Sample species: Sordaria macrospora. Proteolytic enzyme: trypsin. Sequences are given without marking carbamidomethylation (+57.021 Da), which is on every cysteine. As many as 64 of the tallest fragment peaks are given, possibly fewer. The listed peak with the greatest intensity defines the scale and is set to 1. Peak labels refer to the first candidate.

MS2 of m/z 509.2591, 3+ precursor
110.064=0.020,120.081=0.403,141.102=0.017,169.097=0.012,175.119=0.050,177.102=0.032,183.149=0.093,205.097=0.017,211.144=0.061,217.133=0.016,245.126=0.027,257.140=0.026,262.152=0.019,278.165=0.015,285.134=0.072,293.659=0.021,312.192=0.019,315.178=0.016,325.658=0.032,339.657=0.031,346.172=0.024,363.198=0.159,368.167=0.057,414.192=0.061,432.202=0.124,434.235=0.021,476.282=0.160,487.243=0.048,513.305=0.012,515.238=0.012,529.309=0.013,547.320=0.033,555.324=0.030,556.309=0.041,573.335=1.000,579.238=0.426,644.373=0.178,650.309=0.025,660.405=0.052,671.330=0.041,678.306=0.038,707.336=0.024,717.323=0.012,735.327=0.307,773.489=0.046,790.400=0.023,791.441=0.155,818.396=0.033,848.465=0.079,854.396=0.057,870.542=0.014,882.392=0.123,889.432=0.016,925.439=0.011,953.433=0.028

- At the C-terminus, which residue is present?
  Arginine, R.

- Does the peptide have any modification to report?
  Yes. Modification entry: oxidation on M4.

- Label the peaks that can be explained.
  175.12 = y1+ +R; 262.15 = y2+ +S; 363.20 = y3+ +T; 476.28 = y4+ +L; 573.34 = y5+ +P; 644.37 = y6+ +A; 791.44 = y7+ +F; 848.47 = y8+ +G; 285.13 = b2+ +HF; 432.20 = b3+ +F; 579.24 = b4+ +M[+15.9949]; 678.31 = b5+ +V; 339.66 = b5++; 735.33 = b6+ +G; 368.17 = b6++; 882.39 = b7+ +F; 953.43 = b8+ +A; 245.13 = y2-NH3+; 346.17 = y3-NH3+; 555.32 = y5-H2O+; 556.31 = y5-NH3+; 278.17 = y5-H2O++; 414.19 = b3-H2O+; 515.24 = b4-CH4SO+; 671.33 = b6-CH4SO+; 717.32 = b6-H2O+; 818.40 = b7-CH4SO+; 889.43 = b8-CH4SO+; 257.14 = a2+; 650.31 = a5+; 707.34 = a6+; 854.40 = a7+; 925.44 = a8+; 141.10 = int(AP-CO); 169.10 = int(AP); 177.10 = int(GF-CO); 183.15 = int(PL-CO); 205.10 = int(GF); 211.14 = int(PL); 312.19 = int(PLT); 120.08 = Imm-F

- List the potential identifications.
  HFFM[+15.9949]VGFAPLTSR
Confidence in the match: almost certain